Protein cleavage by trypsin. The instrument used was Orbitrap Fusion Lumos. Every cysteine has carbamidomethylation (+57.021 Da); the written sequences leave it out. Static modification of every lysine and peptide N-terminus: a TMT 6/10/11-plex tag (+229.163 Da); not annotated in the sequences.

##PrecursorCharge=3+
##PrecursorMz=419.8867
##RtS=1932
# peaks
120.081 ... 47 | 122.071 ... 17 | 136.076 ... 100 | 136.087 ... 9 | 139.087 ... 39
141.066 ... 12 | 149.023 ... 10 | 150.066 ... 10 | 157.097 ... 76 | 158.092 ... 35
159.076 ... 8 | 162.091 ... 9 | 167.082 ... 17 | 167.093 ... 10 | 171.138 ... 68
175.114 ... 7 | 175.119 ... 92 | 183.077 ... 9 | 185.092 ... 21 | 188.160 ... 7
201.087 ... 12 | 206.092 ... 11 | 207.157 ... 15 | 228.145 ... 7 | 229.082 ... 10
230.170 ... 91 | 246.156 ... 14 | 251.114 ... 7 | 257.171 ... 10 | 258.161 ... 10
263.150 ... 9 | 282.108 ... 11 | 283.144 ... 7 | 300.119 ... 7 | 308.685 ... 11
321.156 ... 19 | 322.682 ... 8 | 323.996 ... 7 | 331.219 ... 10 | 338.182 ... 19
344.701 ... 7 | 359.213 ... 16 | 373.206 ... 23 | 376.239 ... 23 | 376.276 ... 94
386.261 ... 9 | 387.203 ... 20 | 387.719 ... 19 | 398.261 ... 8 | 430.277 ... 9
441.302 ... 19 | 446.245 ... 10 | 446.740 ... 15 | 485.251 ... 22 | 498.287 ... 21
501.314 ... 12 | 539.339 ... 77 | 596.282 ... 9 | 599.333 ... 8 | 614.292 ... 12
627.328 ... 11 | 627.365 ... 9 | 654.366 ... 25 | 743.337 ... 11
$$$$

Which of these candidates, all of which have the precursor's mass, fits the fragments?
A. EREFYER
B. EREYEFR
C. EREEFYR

Which one? C, EREEFYR. How many b and y ions match? 6 for A, 6 for B and 9 for C.

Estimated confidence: 99%
Peak annotations: y1 175.119; y2 338.182; y3 485.251; y4 614.292; y5 743.337; b1 359.213; b2^2 258.161; b3^2 322.682; b4^2 387.203; y1-17 158.092; y2-17 321.156; y4-18 596.282; b2-17 498.287; b3-17 627.328; a1 331.219; immonium F 120.081; immonium Y 136.076; cleaved tag 230.170